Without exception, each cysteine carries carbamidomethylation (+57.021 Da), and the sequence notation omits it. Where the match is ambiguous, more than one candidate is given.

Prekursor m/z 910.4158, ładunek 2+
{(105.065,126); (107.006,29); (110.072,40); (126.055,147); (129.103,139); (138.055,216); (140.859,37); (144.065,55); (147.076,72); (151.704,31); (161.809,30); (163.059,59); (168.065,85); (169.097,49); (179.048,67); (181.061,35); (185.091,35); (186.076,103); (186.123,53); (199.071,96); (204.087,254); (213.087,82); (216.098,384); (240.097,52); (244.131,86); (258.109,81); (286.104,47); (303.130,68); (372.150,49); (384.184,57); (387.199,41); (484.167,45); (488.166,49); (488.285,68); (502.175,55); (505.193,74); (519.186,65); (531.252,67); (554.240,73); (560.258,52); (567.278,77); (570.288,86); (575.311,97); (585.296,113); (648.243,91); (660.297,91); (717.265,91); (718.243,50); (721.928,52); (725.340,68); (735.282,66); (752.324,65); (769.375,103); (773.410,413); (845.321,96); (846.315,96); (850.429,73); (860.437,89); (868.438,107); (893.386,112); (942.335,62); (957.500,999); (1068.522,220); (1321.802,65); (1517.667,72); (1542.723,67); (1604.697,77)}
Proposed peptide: SQSSDTEQPSPTSGGGKVA
Reliability: secure
Formula: C72H118N22O33 | Theoretical neutral mass: 1818.8232 Da | Error: -3.4 ppm | Cleavages seen: 9 of 18 | Protein match: Eukaryotic translation initiation factor 4B (Eif4b, Q8BGD9) | Order not shown by the fragments: S1-Q2, S4-D5, T6-E7, P11-T12, G14-A19
Explained peaks: 957.500 -> y11, 773.410 -> y9, 216.098 -> b2, 1068.522 -> y12-NH3, 575.311 -> y7, 846.315 -> b8-NH3, 199.071 -> b2-NH3, 845.321 -> b8-H2O, 717.265 -> b7-H2O, 860.437 -> y10, 258.109 -> int EQ, 505.193 -> b5, 488.285 -> y6, 303.130 -> b3, 735.282 -> b7, 186.123 -> int GK, 240.097 -> int EQ-H2O, 718.243 -> b7-NH3, 372.150 -> b4-H2O, 488.166 -> b5-NH3, 286.104 -> b3-NH3, 185.091 -> int PS

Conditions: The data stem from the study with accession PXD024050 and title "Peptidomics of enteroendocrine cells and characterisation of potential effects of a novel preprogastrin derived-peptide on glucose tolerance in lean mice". Source species: Mus musculus. No protease was added before measurement. Measurements were performed with Q Exactive as the instrument.